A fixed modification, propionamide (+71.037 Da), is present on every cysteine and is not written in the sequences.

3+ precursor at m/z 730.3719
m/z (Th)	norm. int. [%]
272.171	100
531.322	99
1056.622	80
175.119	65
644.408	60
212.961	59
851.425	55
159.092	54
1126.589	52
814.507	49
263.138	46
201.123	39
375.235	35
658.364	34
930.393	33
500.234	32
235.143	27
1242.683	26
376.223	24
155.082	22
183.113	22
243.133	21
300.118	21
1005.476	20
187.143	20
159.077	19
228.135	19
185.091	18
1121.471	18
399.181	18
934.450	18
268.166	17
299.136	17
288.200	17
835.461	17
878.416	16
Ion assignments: 175.119 y1 | 288.200 y2 | 375.235 y3 | 531.322 y5 | 644.408 y6 | 814.507 y8 | 1056.622 y11 | 1242.683 y12 | 300.118 b3-H2O | 399.181 b4-H2O | 500.234 b5-H2O | 930.393 b9-NH3 | 183.113 VT-H2O internal | 185.091 PS internal | 201.123 VT internal | 299.136 PSN internal | 159.092 imm(W)
Assignment: ETSVTPSNMWGGQGLLGVSIR (90%)
Formula: C94H153N27O31S; Precursor error: -0.4 ppm; Explained intensity: 53%; From protein: Golgi reassembly stacking protein 2 (GORASP2, A0A3Q1MS08); Position in protein: 110-130; Species: Bos taurus; Precursor neutral mass: 2188.094 Da

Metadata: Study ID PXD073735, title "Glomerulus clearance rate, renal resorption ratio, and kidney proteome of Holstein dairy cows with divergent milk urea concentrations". Taxonomy: Bos taurus. The sample: strain: German Holstein; material: kidney cortex and medulla; medium: total mixed ration, 15% crude protein. Protease used: trypsin. Instrument used: Q Exactive HF.